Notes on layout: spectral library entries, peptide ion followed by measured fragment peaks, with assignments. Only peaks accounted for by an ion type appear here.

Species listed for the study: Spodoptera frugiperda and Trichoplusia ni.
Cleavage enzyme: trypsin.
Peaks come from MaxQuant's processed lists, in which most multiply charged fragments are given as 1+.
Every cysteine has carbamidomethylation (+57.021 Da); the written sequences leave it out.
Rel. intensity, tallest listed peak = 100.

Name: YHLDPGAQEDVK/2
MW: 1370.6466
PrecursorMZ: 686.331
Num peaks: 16
129.103 5 y1-H2O
147.112 7 y1
226.118 3 PGA internal
246.181 8 y2
273.135 16 a2
301.130 76 b2
366.177 12 HLD internal
414.217 22 b3
529.242 18 b4
598.242 16 PGAQED internal
604.803 12 y11 2+
754.343 4 b7
843.421 100 y8
958.442 22 y9
1071.527 44 y10
1126.460 13 b10
Confidence: confident, 99%